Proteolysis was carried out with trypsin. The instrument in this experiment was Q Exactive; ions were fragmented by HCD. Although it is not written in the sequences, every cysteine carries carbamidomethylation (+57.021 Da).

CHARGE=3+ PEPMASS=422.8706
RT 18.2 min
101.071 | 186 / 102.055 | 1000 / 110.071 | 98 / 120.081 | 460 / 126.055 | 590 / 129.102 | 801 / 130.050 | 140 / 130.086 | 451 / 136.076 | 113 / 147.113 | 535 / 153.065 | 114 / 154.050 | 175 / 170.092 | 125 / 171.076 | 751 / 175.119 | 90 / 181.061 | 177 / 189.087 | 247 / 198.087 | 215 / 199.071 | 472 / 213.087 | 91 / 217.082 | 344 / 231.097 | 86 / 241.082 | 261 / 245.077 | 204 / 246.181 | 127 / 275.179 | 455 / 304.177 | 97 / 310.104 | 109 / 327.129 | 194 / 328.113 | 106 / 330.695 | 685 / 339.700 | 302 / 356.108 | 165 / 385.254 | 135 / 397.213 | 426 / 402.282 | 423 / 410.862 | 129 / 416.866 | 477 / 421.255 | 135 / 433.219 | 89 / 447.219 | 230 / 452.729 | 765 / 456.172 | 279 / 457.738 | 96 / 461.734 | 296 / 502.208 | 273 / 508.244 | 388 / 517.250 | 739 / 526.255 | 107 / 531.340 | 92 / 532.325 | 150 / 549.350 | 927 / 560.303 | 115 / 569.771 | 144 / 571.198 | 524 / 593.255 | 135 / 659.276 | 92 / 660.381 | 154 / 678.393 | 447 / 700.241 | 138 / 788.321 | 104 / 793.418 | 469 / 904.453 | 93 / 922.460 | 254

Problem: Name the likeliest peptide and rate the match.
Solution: QSEEDEFRVK
Match confidence: very high

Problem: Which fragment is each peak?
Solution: 101.071 [a1], 102.055 [immonium E], 120.081 [immonium F], 129.102 [y1-H2O], 130.086 [y1-NH3], 147.113 [y1], 189.087 [int(SE-CO)], 198.087 [b2-H2O], 199.071 [b2-NH3], 217.082 [int(SE)], 245.077 [int(ED)], 246.181 [y2], 275.179 [y4^2], 304.177 [int(FR)], 327.129 [b3-H2O], 328.113 [b3-NH3], 330.695 [y5-H2O^2], 339.700 [y5^2], 385.254 [y3-NH3], 397.213 [y6^2], 402.282 [y3], 416.866 [precursor-H2O^3], 433.219 [int(EFR)], 452.729 [y7-H2O^2], 456.172 [b4-H2O], 461.734 [y7^2], 502.208 [b8-H2O^2], 517.250 [y8-H2O^2], 526.255 [y8^2], 531.340 [y4-H2O], 532.325 [y4-NH3], 549.350 [y4], 569.771 [y9^2], 571.198 [b5-H2O], 660.381 [y5-H2O], 678.393 [y5], 700.241 [b6-H2O], 793.418 [y6], 904.453 [y7-H2O], 922.460 [y7]

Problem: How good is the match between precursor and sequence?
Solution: Error in ppm: +0.9 (calculated m/z 422.8702).